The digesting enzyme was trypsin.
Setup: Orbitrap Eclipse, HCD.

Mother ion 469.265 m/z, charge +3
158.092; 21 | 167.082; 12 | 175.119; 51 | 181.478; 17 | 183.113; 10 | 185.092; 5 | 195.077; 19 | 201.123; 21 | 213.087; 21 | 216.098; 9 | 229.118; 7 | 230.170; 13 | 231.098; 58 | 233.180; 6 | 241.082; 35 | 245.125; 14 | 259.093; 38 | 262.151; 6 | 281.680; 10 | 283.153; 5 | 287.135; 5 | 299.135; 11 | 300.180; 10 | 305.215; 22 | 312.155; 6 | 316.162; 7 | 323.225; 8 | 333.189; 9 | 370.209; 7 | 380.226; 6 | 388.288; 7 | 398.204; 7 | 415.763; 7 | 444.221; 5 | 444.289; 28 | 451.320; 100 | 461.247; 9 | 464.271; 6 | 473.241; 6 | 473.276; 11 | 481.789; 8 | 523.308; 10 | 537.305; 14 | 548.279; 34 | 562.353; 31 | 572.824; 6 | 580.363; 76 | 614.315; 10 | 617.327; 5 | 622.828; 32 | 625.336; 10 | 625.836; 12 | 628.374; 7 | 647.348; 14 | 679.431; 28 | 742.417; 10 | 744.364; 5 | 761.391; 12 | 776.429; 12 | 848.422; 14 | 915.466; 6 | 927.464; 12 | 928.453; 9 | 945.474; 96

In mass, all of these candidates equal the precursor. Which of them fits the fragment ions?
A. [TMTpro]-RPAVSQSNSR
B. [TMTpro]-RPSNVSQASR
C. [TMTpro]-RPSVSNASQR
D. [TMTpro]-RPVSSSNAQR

Final answer: B, [TMTpro]-RPSNVSQASR. Count of matched b and y ions: 6 for A, 14 for B, 7 for C and 4 for D.

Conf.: 0.99
Annotation: y1 = 175.12; y2 = 262.15; y3 = 333.19; y4 = 461.25; y5 = 548.28; y6 = 647.35; y7 = 761.39; y8 = 848.42; y9 = 945.47; y9++ = 473.24; b4++ = 380.23; b6++ = 473.28; b7++ = 537.31; b8++ = 572.82; y1-NH3 = 158.09; y2-NH3 = 245.13; y3-NH3 = 316.16; y4-NH3 = 444.22; y7-NH3 = 744.36; y9-H2O = 927.46; y9-NH3 = 928.45; b3-NH3 = 628.37; b4-NH3 = 742.42; b6-H2O++ = 464.27; internal SQA = 287.14; internal PSN = 299.14; internal PSNV = 398.20; whole tag = 305.22